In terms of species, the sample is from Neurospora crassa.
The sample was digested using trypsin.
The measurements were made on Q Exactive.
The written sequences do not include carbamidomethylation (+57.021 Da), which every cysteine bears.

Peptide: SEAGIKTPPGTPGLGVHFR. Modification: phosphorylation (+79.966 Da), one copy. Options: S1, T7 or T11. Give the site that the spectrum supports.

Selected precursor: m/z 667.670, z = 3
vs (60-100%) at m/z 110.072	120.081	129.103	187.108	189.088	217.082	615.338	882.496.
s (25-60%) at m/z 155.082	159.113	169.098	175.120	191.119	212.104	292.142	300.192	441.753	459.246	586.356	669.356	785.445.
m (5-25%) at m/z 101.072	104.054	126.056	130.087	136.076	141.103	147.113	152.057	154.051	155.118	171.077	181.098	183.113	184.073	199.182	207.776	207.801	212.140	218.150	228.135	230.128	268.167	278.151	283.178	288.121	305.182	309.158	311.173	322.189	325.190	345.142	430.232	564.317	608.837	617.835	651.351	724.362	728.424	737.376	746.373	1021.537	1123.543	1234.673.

Modification site T7, peptide SEAGIKT[Phospho]PPGTPGLGVHFR. Ion(s) y12^2 at 617.835 and y12 at 1234.673: match for T7, no match for T11. Agreement with b2 at 217.082, b3 at 288.121 and b4 at 345.142 is found for T7 but not for S1.

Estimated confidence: 85%
Could also be: SEAGIKTPPGT[Phospho]PGLGVHFR: 10%
Ions assigned for the first candidate: 175.12 y1; 322.19 y2; 459.25 y3; 230.13 y3^2; 615.34 y5; 728.42 y6; 785.45 y7; 882.50 y8; 441.75 y8^2; 1234.67 y12; 617.84 y12^2; 217.08 b2; 288.12 b3; 345.14 b4; 608.84 y12-18^2; 669.36 b7-98; 1021.54 b11-98; 189.09 a2; 155.08 PG internal; 228.14 GLG internal; 268.17 PGL internal; 325.19 PGLG internal; 110.07 Imm-H; 120.08 Imm-F